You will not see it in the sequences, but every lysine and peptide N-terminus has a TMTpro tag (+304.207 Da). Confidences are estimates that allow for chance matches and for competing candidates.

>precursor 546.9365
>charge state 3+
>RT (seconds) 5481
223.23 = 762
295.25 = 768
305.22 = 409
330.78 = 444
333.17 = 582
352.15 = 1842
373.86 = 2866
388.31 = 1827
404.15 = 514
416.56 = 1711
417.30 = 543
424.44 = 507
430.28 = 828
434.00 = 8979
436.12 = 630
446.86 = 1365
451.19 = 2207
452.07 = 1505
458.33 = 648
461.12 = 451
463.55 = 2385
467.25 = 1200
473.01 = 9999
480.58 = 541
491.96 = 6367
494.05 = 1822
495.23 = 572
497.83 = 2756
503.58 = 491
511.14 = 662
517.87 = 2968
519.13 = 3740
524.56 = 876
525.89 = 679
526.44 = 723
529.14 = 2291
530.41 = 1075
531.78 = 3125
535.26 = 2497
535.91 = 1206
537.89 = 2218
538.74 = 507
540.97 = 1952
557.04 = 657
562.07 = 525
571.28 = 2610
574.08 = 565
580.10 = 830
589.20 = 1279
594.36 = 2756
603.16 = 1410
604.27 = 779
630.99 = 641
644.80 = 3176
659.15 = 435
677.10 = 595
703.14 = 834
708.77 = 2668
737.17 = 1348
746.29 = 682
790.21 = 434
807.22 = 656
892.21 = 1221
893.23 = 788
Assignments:
y2+	223.23
y7++	404.15
y9++	525.89
y10++	594.36
b2+	589.20
b2++	295.25
b3++	352.15
b5++	467.25
b8++	644.80
b9++	708.77
b9+++	473.01
b10+++	491.96
y3-H2O+	333.17
b7++ or b2-H2O+	571.28
precursor-H2O+++	540.97
Call: FHNETAHFQGF
Estimated probability: 0.99
PTMs: only the fixed ones
Formula: C70[13C]7H104N18[15N]2O20
Calculated monoisotopic mass: 1637.7911 Da
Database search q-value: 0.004
Cleavage: one end was not made by the enzyme

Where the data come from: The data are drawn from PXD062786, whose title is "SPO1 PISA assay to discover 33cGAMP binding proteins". Material from Bacillus phage SPO1 was analysed. The study asks which proteins in Bacillus phage SPO1-infected cell lysate bind the bacterial immune signal 3′3′-cGAMP, as part of discovering the anti-CBASS protein Acb4. Lysates were incubated with buffer, 3′3′-cGAMP or 3′3′-cGG, heated across a temperature gradient, and the soluble proteins were compared by TMT-multiplexed proteome integral solubility alteration (PISA) proteomics. Sample conditions: material: phage-infected cell lysate; extract: soluble protein after heat treatment (PISA); multiplexed conditions: buffer control, 3′3′-cGAMP 200 µM, 3′3′-cGG 200 µM; heat gradient 48–58 °C. Peptides were produced with trypsin as the protease. The mass spectrometer used was Orbitrap Eclipse, with CID as the fragmentation method. Fragments were measured at unit resolution, so match them within 0.5 m/z.